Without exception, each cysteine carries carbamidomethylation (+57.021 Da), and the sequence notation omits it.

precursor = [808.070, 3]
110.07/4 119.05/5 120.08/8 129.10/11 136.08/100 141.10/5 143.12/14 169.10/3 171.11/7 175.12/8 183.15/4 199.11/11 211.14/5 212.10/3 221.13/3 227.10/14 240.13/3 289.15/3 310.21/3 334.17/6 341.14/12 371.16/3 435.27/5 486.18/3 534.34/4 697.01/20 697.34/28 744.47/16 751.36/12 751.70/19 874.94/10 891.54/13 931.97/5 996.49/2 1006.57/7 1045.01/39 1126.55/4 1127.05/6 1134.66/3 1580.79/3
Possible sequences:
  GLYPENPASDDEKDFPIVFIR [99%]
Modified residues: none; Calculated mass: 2421.1852 Da; Matched intensity: 93%; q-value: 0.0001; Observed mass: 2421.188 Da; Residues whose order the peaks leave open: G1-L2, P7-A8, S9-E12, P16-I17, F19-I20
Assignments: 175.12 y1, 435.27 y3, 534.34 y4, 744.47 y6, 891.54 y7, 1006.57 y8, 1134.66 y9, 1580.79 y13, 874.94 y15(2+), 931.97 y16(2+), 996.49 y17(2+), 1045.01 y18(2+), 697.01 y18(3+), 1126.55 y19(2+), 751.36 y19(3+), 171.11 b2, 334.17 b3, 143.12 a2, 141.10 internal-PA-CO, 169.10 internal-PA, 183.15 internal-PI-CO, 199.11 internal-PE-CO, 211.14 internal-PI, 212.10 internal-NP, 227.10 internal-PE, 310.21 internal-PIV, 341.14 internal-PEN, 371.16 internal-PASD, 486.18 internal-PASDD, 120.08 imm. F, 136.08 imm. Y, 697.34 y18(3+)+i, 751.70 y19(3+)+i, 1127.05 y19(2+)+i

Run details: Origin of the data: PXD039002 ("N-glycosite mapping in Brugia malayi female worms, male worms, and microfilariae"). organism=Brugia malayi. Conditions of this sample: material: whole worms; time: adult male; treatment: PNGase F deglycosylation in 18O water; extract: total tryptic peptides (no enrichment). Proteins were cut into peptides with trypsin. Spectra from Q Exactive.